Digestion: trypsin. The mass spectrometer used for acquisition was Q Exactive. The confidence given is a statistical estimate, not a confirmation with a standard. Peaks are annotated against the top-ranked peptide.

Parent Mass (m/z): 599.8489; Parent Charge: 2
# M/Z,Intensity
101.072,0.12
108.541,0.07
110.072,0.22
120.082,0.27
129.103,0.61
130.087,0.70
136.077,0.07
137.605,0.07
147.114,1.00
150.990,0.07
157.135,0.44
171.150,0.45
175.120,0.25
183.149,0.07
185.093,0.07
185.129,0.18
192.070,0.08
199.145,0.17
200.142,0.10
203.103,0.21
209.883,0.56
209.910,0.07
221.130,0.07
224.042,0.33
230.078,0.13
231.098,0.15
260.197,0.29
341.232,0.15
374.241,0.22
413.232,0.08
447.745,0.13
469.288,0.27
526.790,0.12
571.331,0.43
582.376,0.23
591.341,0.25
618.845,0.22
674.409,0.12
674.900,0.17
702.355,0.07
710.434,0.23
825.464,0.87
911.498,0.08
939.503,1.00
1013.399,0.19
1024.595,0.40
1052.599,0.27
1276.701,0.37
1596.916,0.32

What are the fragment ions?
y1 +K (147.114), y2 +I (260.197), y3 +N (374.241), b3 +RIA (341.232), b4 +Q (469.288), b5 +L (582.376), b6 +Q (710.434), b7 +D (825.464), b7++ (413.232), b8 +N (939.503), b9 +I (1052.599), b9++ (526.790), y1-H2O (129.103), y1-NH3 (130.087), y8-H2O (911.498), y9-H2O (1024.595), precursor-NH3++ (591.341), internal IA-CO (157.135), internal IA (185.129), internal DN (230.078), immonium Q (101.072)

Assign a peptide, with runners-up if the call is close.
RIAQLQDNIK
Confidence: very high

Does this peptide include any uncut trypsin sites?
The chain stayed uncut after R1, which makes 1.

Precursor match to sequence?
The expected m/z is 599.8488, making the error +0.2 ppm.

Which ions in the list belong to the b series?
b3, b4, b5, b6, b7, b8 and b9.

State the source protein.
Uncharacterized protein YceH (yceH, O34833), residues 348 to 357.